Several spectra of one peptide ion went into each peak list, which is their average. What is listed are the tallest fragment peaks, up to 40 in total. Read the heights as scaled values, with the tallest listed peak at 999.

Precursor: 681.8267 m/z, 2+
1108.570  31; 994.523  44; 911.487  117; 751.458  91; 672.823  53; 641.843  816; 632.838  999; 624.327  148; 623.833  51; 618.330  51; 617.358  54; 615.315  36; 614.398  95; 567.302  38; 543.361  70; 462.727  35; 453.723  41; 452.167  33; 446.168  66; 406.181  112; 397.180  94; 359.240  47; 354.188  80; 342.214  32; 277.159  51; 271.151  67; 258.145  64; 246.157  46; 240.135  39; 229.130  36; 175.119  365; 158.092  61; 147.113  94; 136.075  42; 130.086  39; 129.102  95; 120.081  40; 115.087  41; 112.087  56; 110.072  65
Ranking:
- GGR(ph)TC(cam)HAAIIAR - very strong, 99%
Chemical formula: C52H92N21O18PS
Calculated mass: 1361.6388 Da
Intensity explained: 51%
Organism: Escherichia coli
Order not fixed by the main ion series: G1-T4
Peak labels:
1108.570  31 <unassigned>; 994.523  44 <y9-H2O+>; 911.487  117 <y8+>; 751.458  91 <y7+>; 672.823  53 <p-H2O++>; 641.843  816 <unassigned>; 632.838  999 <p-H3PO4++>; 624.327  148 <unassigned>; 623.833  51 <unassigned>; 618.330  51 <unassigned>; 617.358  54 <unassigned>; 615.315  36 <unassigned>; 614.398  95 <y6+>; 567.302  38 <unassigned>; 543.361  70 <y5+>; 462.727  35 <unassigned>; 453.723  41 <unassigned>; 452.167  33 <b4+>; 446.168  66 <b8++>; 406.181  112 <unassigned>; 397.180  94 <unassigned>; 359.240  47 <y3+>; 354.188  80 <unassigned>; 342.214  32 <y3-NH3+>; 277.159  51 <unassigned>; 271.151  67 <unassigned>; 258.145  64 <unassigned>; 246.157  46 <y2+>; 240.135  39 <unassigned>; 229.130  36 <y2-NH3+>; 175.119  365 <y1+>; 158.092  61 <y1-NH3+>; 147.113  94 <unassigned>; 136.075  42 <unassigned>; 130.086  39 <unassigned>; 129.102  95 <unassigned>; 120.081  40 <unassigned>; 115.087  41 <unassigned>; 112.087  56 <Imm-R-NH3>; 110.072  65 <Imm-H>

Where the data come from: The sample comes from Escherichia coli. Fragmentation used: HCD.